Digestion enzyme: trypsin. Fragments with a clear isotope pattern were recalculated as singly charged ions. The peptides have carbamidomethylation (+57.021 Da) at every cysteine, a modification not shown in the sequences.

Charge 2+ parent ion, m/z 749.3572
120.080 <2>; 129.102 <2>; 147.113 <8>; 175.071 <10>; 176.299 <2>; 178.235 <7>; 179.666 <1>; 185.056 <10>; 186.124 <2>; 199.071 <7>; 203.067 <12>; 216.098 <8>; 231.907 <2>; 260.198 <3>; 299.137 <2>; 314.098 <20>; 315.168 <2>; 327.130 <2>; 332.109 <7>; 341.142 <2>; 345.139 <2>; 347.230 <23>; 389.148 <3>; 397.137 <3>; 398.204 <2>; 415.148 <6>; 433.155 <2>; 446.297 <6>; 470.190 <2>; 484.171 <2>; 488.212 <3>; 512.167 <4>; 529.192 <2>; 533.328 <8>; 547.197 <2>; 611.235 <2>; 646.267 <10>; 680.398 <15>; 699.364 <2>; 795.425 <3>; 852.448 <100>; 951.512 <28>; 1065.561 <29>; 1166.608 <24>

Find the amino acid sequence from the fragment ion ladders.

Neutral mass 1496.700 Da (precursor m/z 749.3572, 2+).

y series, read from the C-terminus, starting from water plus a proton (19.018):
y1 147.113: +128.095 = K
y2 260.198: +113.085 = L/I
y3 347.230: +87.032 = S
y4 446.297: +99.067 = V
y5 533.328: +87.031 = S
y6 680.398: +147.070 = F
y7 795.425: +115.027 = D
y8 852.448: +57.023 = G
y9 951.512: +99.064 = V
y10 1065.561: +114.049 = N
y11 1166.608: +101.047 = T
Last y ion to whole peptide (MH+): 331.10 = an unassigned stretch

Start at 1.007 (a proton) and follow the b series from the N-terminus:
b2 203.067: +202.060 = a gap that could be A + M, or D + S
b3 332.109: +129.042 = E
b4 433.155: +101.046 = T
b5 547.197: +114.042 = N
b6 646.267: +99.070 = V

What the steps support is <202.060>ETNVGDFSVSLK; they leave the rest open. I and L are not distinguished.

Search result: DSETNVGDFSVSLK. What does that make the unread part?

202.060: DS, 202.059 by calculation
The peptide's calculated mass is 1496.699 Da.

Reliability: 0.99
Fragment annotation: 120.080: F immonium, 129.102: y(1)-H2O, 147.113: y(1), 175.071: a(2), 185.056: b(2)-H2O, 203.067: b(2), 216.098: TN internal, 260.198: y(2), 314.098: b(3)-H2O, 315.168: TNV internal, 327.130: ETN-H2O internal, 332.109: b(3), 345.139: ETN internal, 347.230: y(3), 415.148: b(4)-H2O, 433.155: b(4), 446.297: y(4), 529.192: b(5)-H2O, 533.328: y(5), 547.197: b(5), 646.267: b(6), 680.398: y(6), 795.425: y(7), 852.448: y(8), 951.512: y(9), 1065.561: y(10), 1166.608: y(11)